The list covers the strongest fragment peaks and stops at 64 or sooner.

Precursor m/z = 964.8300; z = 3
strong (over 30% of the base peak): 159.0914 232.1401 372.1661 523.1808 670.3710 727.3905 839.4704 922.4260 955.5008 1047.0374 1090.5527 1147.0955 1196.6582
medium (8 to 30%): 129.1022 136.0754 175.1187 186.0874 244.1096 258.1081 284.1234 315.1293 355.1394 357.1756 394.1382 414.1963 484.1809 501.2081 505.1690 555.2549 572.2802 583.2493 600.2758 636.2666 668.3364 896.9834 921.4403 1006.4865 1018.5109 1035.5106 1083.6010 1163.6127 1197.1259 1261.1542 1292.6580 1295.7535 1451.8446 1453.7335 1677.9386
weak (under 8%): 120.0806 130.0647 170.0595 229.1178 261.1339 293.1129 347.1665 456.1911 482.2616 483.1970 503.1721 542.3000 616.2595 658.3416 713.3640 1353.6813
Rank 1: WGQEVISGNEDPEGVVLKDLGPPMVAR
Assignment confidence: 90%
Modifications: none; Elemental formula: C127H202N34O41S; Precursor mass error: +6.7 ppm; Explained intensity: 63%; Source protein: Epithelial discoidin domain-containing receptor 1 (DDR1, Q08345); Residues: 136-162; Precursor neutral mass: 2891.468 Da; Order taken from the database: G8-E10, P12-E13, G14-V15, V16-L17, D19-L20, P22-A26
Interpreted peaks: W immonium 159.0914, y1 175.1187, int GQ 186.0874, int EV 229.1178, b2 244.1096, int QE 258.1081, int PEG 284.1234, int GQE 315.1293, b3-NH3 355.1394, int QEV 357.1756, b3 372.1661, int GQEV 414.1963, int PEGVV 482.2616, b4-H2O 483.1970, b4-NH3 484.1809, b4 501.2081, y10^2 542.3000, a5 572.2802, b5-NH3 583.2493, b5 600.2758, y6 670.3710, b6 713.3640, y7 727.3905, y16^2 839.4704, y17^2 896.9834, y9 955.5008, y20^2 1047.0374, y10 1083.6010, y21^2 1090.5527, y22^2 1147.0955, y24^2 1261.1542, y12 1295.7535, y26^2 1353.6813, y14 1451.8446, y16 1677.9386

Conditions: Biological source: Homo sapiens. The sample: material: urine; clinical group: healthy; extract: protein fraction (ultrafiltration retentate, digested); fraction: fraction 6; method: LC-MS/MS, Q Exactive. Peptide fragmentation: HCD.